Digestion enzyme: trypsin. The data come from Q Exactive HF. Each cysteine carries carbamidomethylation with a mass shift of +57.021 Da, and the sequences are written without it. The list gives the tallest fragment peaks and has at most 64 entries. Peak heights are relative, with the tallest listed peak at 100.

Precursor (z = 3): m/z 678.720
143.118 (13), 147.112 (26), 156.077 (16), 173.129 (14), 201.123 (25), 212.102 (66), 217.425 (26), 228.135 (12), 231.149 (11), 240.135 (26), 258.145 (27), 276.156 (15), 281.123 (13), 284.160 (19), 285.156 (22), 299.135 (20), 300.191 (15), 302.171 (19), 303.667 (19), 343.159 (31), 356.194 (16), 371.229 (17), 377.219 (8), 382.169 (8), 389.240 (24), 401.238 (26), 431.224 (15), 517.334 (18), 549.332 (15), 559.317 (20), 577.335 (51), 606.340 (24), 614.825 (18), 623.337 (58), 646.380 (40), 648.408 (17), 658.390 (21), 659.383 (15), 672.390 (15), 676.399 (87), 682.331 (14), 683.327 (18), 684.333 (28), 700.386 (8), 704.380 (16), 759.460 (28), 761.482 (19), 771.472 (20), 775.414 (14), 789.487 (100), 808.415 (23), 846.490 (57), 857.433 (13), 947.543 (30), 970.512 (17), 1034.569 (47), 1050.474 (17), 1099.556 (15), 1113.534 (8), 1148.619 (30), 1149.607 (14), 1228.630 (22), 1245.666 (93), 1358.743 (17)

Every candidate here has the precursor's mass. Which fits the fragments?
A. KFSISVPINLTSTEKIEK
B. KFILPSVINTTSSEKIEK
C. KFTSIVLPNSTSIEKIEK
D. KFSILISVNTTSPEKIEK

Answer: C
The b and y ions that match come to 5 for A, 5 for B, 17 for C and 8 for D.

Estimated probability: 99%
Annotated peaks: 147.112 -> y1 | 173.129 -> int SI-CO | 201.123 -> int SI | 212.102 -> int PN | 258.145 -> y2-H2O | 276.156 -> y2 | 281.123 -> int PNS-H2O | 284.160 -> int TSI-H2O | 299.135 -> int PNS | 300.191 -> int SIV | 302.171 -> int TSI | 371.229 -> y3-H2O | 377.219 -> b3 | 389.240 -> y3 | 401.238 -> int TSIV | 517.334 -> y4 | 559.317 -> b5-H2O | 577.335 -> b5 | 614.825 -> y11-NH3 2+ | 623.337 -> y11 2+ | 646.380 -> y5 | 648.408 -> a6 | 658.390 -> b6-H2O | 659.383 -> b6-NH3 | 676.399 -> b6 | 759.460 -> y6 | 771.472 -> b7-H2O | 789.487 -> b7 | 846.490 -> y7 | 947.543 -> y8 | 1034.569 -> y9 | 1148.619 -> y10 | 1228.630 -> y11-NH3 | 1245.666 -> y11 | 1358.743 -> y12